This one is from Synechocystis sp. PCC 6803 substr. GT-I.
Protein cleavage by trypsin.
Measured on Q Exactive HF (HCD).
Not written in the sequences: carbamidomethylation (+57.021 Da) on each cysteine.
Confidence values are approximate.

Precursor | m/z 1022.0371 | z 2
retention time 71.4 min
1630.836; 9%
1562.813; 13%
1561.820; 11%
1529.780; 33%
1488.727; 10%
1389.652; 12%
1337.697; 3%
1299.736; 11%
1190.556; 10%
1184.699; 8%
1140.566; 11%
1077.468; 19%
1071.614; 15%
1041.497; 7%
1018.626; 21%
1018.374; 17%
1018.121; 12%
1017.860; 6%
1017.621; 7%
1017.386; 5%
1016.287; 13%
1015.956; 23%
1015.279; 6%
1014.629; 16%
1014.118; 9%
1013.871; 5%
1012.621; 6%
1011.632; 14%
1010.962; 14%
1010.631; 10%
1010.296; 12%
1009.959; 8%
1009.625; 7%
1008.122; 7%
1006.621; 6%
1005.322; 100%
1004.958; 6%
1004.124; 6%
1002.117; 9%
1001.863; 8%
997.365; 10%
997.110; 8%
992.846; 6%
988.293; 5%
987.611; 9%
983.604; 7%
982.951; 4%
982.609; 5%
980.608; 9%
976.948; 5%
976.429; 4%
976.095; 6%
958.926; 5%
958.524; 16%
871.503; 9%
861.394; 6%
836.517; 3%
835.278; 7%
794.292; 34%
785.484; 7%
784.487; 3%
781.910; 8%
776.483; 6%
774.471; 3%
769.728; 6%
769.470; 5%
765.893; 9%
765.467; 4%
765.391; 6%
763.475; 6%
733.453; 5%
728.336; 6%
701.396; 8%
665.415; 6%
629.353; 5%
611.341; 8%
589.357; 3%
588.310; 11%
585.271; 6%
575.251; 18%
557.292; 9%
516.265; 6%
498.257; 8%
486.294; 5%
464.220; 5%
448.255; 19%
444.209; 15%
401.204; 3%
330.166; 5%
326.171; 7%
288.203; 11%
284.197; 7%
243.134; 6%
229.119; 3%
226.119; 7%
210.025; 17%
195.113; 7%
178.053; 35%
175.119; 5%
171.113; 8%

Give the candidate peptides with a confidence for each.
VAIETN[+0.9840]DN[+0.9840]LLSGLLGQDLR, 98%

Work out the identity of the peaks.
| m/z | ion |
|---|---|
| 171.113 | b2 |
| 175.119 | y1 |
| 284.197 | b3 |
| 288.203 | y2 |
| 588.310 | y5 |
| 701.396 | y6 |
| 765.391 | y14(2+) |
| 765.893 | y14(2+) isotope |
| 871.503 | y8 |
| 958.524 | y9 |
| 1071.614 | y10 |
| 1184.699 | y11 |
| 1299.736 | y12 |
| 1529.780 | y14 |
| 1630.836 | y15 |

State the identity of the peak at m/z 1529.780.
The peak at m/z 1529.780 belongs to y14, i.e. the last 14 residues (NDNLLSGLLGQDLR), charge 1+.

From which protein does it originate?
Ferredoxin (slr0148, P74447), residues 40 to 58.

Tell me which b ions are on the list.
b2 and b3.

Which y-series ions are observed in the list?
y1, y2, y5, y6, y8, y9, y10, y11, y12, y14 and y15.